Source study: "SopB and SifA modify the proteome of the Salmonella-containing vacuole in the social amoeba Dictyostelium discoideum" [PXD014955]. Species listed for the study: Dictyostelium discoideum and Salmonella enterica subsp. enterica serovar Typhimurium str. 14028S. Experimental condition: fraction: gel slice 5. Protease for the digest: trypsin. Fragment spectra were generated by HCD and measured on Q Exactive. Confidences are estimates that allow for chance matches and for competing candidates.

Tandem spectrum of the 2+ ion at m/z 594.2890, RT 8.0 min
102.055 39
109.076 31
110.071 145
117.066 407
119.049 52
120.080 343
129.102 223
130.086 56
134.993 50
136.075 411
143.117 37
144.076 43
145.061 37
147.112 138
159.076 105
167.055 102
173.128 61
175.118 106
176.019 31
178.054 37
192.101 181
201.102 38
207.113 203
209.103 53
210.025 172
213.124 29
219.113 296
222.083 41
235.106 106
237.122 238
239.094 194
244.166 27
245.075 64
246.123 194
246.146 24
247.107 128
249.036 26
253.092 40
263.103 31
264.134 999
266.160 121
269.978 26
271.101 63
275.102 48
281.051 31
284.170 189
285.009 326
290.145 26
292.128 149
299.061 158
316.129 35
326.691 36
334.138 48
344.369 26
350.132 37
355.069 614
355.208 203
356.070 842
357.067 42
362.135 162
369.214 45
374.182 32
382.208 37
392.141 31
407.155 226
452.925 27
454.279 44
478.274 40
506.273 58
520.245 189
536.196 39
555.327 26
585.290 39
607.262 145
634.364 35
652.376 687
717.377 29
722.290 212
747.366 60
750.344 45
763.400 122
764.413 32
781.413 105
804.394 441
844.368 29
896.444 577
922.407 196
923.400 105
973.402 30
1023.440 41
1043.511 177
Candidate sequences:
1. [+57.0215]-SFDEPTVAHK (medium, 80%)
2. none of these (very low, 20%)
Assignments:
* 102.055 = immonium E
* 110.071 = immonium H
* 117.066 = a1
* 120.080 = immonium F
* 129.102 = y1-H2O
* 130.086 = y1-NH3
* 145.061 = b1
* 147.112 = y1
* 264.134 = a2
* 266.160 = y2-H2O
* 284.170 = y2
* 292.128 = b2
* 326.691 = y6^2+
* 355.208 = y3
* 369.214 = int. PTVA
* 382.208 = y7-H2O^2+
* 392.141 = int. FDE
* 407.155 = b3
* 454.279 = y4
* 506.273 = int. PTVAH
* 536.196 = b4
* 555.327 = y5
* 634.364 = y6-H2O
* 652.376 = y6
* 763.400 = y7-H2O
* 781.413 = y7
* 896.444 = y8
* 1023.440 = b9-H2O
* 1043.511 = y9